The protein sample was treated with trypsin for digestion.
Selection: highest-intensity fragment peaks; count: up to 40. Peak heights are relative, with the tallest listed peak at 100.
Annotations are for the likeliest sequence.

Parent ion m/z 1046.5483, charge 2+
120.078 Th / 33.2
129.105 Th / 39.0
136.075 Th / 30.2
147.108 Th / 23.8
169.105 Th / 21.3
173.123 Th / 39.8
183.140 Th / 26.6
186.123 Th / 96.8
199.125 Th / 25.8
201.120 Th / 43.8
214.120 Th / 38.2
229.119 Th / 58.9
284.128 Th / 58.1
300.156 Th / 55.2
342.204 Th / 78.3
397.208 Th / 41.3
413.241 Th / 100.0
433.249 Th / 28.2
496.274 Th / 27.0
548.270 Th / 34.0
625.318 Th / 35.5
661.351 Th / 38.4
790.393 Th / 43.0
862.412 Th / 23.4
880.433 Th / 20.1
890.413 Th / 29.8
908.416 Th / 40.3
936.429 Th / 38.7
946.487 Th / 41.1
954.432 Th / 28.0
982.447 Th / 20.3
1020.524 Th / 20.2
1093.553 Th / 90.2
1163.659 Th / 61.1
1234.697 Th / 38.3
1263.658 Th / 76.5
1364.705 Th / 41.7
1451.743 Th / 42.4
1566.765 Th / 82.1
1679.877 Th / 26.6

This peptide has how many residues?
19 residues in total.

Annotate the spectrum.
548.270 y5 | 661.351 y6 +L | 790.393 y7 +E | 946.487 y8 +K[Formyl] | 1093.553 y9 +F | 1263.658 y11 +GI | 1364.705 y12 +T | 1451.743 y13 +S | 1566.765 y14 +D | 229.119 b2 +ID | 342.204 b3 +I | 413.241 b4 +A | 300.156 internal DIA | 120.078 imm(F)

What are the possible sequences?
IDIAIDSTGIFK[Formyl]ELDSAQK
Match confidence: strong, 90%

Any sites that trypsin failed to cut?
It has none.